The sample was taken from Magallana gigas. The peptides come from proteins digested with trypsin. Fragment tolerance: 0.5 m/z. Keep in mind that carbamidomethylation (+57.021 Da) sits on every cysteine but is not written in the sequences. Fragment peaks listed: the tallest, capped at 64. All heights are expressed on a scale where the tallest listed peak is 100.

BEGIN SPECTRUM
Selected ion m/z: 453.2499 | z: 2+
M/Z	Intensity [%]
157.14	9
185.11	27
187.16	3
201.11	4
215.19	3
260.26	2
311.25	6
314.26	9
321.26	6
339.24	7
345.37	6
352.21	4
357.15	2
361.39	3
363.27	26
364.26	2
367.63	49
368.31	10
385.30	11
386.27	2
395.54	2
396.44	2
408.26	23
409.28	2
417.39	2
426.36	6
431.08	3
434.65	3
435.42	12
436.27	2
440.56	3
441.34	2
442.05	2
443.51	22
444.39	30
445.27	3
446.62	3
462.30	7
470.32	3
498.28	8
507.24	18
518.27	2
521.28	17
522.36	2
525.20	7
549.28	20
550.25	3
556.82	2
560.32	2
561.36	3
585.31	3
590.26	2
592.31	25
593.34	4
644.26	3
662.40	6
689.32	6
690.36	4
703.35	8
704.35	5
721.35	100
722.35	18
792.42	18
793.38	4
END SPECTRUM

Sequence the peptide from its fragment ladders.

A precursor at m/z 453.2499 with charge 2+ means a neutral mass of 904.485 Da.

For the y series, read from the C-terminus and start from water plus a proton (19.018):
y? 321.26: +302.24 = a gap, left open
y? 408.26: +87.00 = S
y? 521.28: +113.02 = L/I
y? 592.31: +71.03 = A
y? 721.35: +129.04 = E
y? 792.42: +71.07 = A
Intact peptide (MH+) less the final y ion: 113.07 = L/I

b ions in order from the N-terminus, measured from a proton (1.007):
b2 185.11: +184.10 = a gap consistent with A + L/I, or P + S
b3 314.26: +129.15 = E
b4 385.30: +71.04 = A
b5 498.28: +112.98 = L/I
b6 585.31: +87.03 = S
Step from the last b ion to MH+ less water: 302.17 = a gap, left open

Partial sequence: LAEALS<gap 302.24>. L stands for leucine or isoleucine, which have the same mass.

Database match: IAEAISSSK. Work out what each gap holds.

Gap 302.24 -> SSK (302.159)
The peptide's calculated mass is 904.487 Da.

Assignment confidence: 99%
Ion assignments: a2 (157.14), b2 (185.11), b3 (314.26), y3 (321.26), b4 (385.30), b4 13C (386.27), y4 (408.26), y4 13C (409.28), parent-H2O++ (444.39), a5 (470.32), b5 (498.28), y5 (521.28), y5 13C (522.36), b6 (585.31), y6 (592.31), y6 13C (593.34), y7-H2O (703.35), y7 (721.35), y7 13C (722.35), y8 (792.42), y8 13C (793.38)